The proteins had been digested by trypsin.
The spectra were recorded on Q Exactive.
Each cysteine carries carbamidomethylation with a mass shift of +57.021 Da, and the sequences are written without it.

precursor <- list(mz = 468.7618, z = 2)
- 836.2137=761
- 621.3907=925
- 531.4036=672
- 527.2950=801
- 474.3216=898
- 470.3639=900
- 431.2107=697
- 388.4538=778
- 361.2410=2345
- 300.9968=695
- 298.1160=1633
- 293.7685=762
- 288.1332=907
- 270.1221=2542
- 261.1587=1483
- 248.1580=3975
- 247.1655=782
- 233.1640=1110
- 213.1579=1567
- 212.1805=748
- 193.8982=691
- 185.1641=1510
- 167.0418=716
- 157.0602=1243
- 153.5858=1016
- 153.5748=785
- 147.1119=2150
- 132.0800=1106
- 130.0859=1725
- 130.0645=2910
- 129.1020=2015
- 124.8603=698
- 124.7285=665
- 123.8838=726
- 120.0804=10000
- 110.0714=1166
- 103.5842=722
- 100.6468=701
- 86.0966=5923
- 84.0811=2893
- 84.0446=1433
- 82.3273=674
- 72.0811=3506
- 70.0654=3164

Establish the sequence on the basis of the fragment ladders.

The neutral mass of the precursor (m/z 468.7618, 2+) is 935.509 Da.

y ions: C-terminus first, starting mass water plus a proton (19.018):
y1 147.1119: +128.0941 = K
y2 248.1580: +101.0461 = T
y3 361.2410: +113.0830 = L/I
y4 474.3216: +113.0806 = L/I
y5 621.3907: +147.0691 = F
From the last y ion to the intact peptide (MH+): 315.13 = a gap consistent with E + W

These singly charged ions give only part of the sequence: [gap 315.13]FLLTK. Read L as L or I.

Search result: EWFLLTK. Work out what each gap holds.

315.13 Da is EW, whose residues add up to 315.122.
Whole peptide: calculated 935.512 Da, measured 935.509.

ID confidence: almost certain, 99%
Ion assignments: {"y1 +K": 147.1119, "y2 +T": 248.1580, "y3 +L": 361.2410, "y4 +L": 474.3216, "y5 +F": 621.3907, "y1-18": 129.1020, "y1-17": 130.0859, "b2-18": 298.1160, "a2": 288.1332, "FL-28 internal": 233.1640, "FL internal": 261.1587, "imm(E-18)": 84.0446, "imm(K-17)": 84.0811, "imm(L/I)": 86.0966, "imm(F)": 120.0804}